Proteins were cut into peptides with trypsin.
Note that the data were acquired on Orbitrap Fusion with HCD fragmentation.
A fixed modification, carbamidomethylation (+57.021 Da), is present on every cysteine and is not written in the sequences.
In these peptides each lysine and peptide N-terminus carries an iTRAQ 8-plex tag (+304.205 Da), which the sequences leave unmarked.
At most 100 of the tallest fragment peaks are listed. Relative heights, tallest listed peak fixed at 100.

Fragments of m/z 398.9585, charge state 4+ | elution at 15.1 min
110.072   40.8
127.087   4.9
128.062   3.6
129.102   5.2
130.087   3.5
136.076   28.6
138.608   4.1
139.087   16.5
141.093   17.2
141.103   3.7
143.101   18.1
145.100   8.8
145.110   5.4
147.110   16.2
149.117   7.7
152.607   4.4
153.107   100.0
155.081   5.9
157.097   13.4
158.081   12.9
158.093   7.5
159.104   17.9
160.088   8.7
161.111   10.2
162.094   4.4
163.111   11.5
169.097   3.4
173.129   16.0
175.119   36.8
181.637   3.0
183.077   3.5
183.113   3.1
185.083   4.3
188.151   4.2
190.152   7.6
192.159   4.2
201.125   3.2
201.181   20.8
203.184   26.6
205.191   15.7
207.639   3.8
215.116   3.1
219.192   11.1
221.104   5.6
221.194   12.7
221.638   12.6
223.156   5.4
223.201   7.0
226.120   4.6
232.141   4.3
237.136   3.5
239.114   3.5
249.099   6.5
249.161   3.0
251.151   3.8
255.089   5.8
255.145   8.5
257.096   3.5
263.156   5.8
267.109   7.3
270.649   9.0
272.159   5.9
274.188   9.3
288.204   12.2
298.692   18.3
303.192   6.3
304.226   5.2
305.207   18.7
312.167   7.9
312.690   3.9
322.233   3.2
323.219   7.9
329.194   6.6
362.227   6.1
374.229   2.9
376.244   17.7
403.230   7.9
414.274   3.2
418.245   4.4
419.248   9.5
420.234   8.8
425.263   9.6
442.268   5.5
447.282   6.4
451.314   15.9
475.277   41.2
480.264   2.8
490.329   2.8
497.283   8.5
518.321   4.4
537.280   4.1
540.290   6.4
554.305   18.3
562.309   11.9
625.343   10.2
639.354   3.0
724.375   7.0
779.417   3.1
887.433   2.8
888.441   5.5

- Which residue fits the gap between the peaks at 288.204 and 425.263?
  The spacing of 137.059 matches histidine (H), whose residue mass is 137.059.

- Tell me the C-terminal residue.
  Arginine, R.

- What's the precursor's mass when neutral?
  The neutral mass is 1591.805 Da, from (m/z − 1.00728) × 4.

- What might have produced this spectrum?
  * HTVYSM[Oxidation]EHIR: 0.98

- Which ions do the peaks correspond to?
  immonium H 110.072, immonium Y 136.076, y_1-NH3 158.093, y_1 175.119, b_1^2 221.638, b_2-H2O^2 263.156, b_2^2 272.159, y_2 288.204, b_3-H2O^2 312.690, b_4^2 403.230, a_1 414.274, y_3 425.263, b_1 442.268, y_4-NH3 537.280, y_4 554.305, y_6-CH4SO 724.375, y_7-CH4SO 887.433

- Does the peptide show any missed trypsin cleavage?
  Missed sites: 0.

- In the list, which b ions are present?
  b1, b2 and b4.

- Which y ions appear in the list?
  y1, y2, y3 and y4.

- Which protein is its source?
  Actinin alpha 3 (ACTN3, A0A5G2QU26), residues 722 to 731; it is shared, with other genes numbering 12.